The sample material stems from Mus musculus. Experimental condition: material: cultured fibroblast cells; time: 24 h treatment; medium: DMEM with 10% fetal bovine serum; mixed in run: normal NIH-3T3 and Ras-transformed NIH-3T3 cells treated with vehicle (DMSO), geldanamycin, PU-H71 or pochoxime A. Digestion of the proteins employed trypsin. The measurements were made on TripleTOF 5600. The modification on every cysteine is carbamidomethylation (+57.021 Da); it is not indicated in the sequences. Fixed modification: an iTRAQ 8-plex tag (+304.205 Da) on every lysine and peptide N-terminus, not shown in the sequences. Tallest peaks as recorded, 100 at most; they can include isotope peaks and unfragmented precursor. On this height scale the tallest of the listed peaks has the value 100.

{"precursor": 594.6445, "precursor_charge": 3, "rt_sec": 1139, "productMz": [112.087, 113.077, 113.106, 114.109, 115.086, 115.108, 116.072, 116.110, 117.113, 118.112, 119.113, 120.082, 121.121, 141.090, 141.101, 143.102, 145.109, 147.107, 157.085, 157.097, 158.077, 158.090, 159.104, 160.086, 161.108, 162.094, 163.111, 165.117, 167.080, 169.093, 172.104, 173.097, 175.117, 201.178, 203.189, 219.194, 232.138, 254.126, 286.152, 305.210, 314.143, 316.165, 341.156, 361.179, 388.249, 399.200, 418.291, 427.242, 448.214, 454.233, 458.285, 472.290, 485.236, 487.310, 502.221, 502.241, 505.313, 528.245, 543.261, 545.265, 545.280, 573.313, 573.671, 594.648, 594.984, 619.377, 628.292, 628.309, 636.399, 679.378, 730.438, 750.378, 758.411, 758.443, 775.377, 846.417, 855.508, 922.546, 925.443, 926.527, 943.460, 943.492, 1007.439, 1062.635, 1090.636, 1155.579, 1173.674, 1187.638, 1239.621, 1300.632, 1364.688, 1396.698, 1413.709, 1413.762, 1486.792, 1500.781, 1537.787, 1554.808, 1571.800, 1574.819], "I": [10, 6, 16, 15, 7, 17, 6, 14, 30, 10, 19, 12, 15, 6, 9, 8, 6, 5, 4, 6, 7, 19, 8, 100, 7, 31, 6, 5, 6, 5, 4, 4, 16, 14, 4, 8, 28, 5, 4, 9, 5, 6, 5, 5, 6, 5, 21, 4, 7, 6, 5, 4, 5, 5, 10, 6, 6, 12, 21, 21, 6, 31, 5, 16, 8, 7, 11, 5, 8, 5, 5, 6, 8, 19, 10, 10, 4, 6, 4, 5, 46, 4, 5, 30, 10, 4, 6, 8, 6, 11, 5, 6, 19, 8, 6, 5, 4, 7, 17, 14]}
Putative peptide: LSNRPAFM[Oxidation]PSEGR (very strong, 99%)
Molecular formula: C69[13C]7H124N23[15N]O23S; Monoisotopic mass: 1780.9197 Da; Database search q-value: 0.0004; Observed mass: 1780.912 Da; Stretches of unproven order: S2-N3, P5-A6
Identified fragments: imm. R-17 = 112.09; reporter = 113.11; reporter = 114.11; reporter = 115.11; reporter = 116.11; reporter = 117.11; reporter = 118.11; reporter = 119.11; reporter = 121.12; y1-17 = 158.09; y1 = 175.12; y2 = 232.14; intact tag = 305.21; int PAF = 316.17; y3 = 361.18; b1 = 418.29; y4 = 448.21; b6^2 = 472.29; b2-18 = 487.31; y5-17 = 528.25; y5 = 545.27; precursor-64^3 = 573.31; precursor^3 = 594.65; precursor^3 isotope = 594.98; b3 = 619.38; b4-17 = 758.44; b5-17 = 855.51; b6-17 = 926.53; y9-64 = 943.46; y9 = 1007.44; a7 = 1062.64; b7 = 1090.64; y12-64 = 1300.63; b11-64 = 1486.79